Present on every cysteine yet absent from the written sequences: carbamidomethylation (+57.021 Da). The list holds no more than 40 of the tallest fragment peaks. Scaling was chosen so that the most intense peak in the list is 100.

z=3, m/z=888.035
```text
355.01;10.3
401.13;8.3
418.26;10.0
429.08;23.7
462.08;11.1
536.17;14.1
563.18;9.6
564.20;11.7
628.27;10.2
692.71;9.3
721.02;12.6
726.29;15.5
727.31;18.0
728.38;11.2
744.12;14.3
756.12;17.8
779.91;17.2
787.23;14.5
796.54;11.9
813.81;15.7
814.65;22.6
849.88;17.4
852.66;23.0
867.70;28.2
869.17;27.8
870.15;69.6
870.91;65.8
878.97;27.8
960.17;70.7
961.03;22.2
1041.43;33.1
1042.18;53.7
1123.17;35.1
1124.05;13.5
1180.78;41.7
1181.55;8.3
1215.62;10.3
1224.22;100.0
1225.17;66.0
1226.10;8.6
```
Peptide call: NTSDYYYEDAGSN[+0.9840]QYYVTQHDK
How sure: more likely than not, 75%
Close rivals: NTSDYYYEDAGSNQ[+0.9840]YYVTQHDK (less likely, 10%); NTSDYYYEDAGSNQYYVTQ[+0.9840]HDK (less likely, 5%)
Same sequence; the site is what is uncertain.
Neutral mass: 2661.083 Da
Peak labels, assuming the first:
- 401.13: b4-NH3
- 418.26: b4
- 462.08: y11+++
- 563.18: b5-H2O
- 564.20: b5-NH3
- 628.27: y5
- 692.71: y11++
- 721.02: y12++
- 726.29: b6-H2O
- 727.31: y6
- 744.12: b6
- 796.54: b14-H2O++
- 813.81: y14++
- 960.17: y16++
- 1041.43: y17++
- 1123.17: y18++
- 1180.78: y19++
- 1224.22: y20++

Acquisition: Sample from Saccharomyces cerevisiae. The study asks whether the histone H3K4 methyltransferase complex SET1C/COMPASS interacts with and methylates the SWI/SNF remodeler subunit Snf2 in vivo. GFP-tagged Snf2 was affinity-purified with GFP nanobodies from wild-type and set1 deletion yeast strains (three biological replicates each, plus untagged controls), and co-purifying proteins and modifications were identified by LC-MS/MS. Experimental condition: material: Snf2-GFP affinity purification; extract: GFP nanobody pull-down, in-gel trypsin digest. Digestion was done with trypsin. Instrument of acquisition: Orbitrap Fusion. Fragment m/z values are accurate only to about 0.5.